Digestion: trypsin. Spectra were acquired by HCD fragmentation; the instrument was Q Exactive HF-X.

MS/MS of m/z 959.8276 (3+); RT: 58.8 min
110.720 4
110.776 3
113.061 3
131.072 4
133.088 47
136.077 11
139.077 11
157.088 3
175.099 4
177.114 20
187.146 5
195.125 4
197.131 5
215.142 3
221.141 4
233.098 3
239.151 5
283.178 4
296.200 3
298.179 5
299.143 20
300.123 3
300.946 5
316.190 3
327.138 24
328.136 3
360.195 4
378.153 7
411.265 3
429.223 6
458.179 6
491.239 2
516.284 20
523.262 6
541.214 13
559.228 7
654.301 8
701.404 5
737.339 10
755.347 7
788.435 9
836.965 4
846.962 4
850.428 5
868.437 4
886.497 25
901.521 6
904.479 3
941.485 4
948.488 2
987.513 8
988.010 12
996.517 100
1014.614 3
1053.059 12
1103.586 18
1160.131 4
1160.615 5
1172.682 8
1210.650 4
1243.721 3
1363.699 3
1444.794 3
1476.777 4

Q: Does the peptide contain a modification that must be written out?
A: No, nothing to report.

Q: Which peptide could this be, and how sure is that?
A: {"YYMTITIPSDFTSNAGTLLSGKPNASK": 0.99}

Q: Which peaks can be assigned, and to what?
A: 136.077 imm(Y) | 187.146 int(TI-CO) | 197.131 int(TI-H2O) | 215.142 int(TI) | 233.098 int(MT) | 283.178 int(GKP) | 298.179 int(IPS) | 299.143 a2 | 300.123 int(PSD) | 316.190 int(TIT) | 327.138 b2 | 458.179 b3 | 516.284 y5 | 541.214 b4-H2O | 559.228 b4 | 654.301 b5-H2O | 701.404 y7 | 755.347 b6-H2O | 788.435 y8 | 846.962 y17++ | 868.437 b7-H2O | 901.521 y9 | 904.479 y18++ | 987.513 y20-H2O++ | 988.010 y20-NH3++ | 996.517 y20++ | 1014.614 y10 | 1053.059 y21++ | 1103.586 y22++ | 1160.131 y23++ | 1172.682 y12 | 1210.650 y24++ | 1243.721 y13 | 1444.794 y15

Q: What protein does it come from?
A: YhgE/Pip domain-containing protein (KII88_05275, A0AB35FZ84, Leuconostoc gelidum), residues 103 to 129; number of other genes with the same peptide: 3.

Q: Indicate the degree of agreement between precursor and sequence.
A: Expected m/z 959.8161; deviation +11.9 ppm.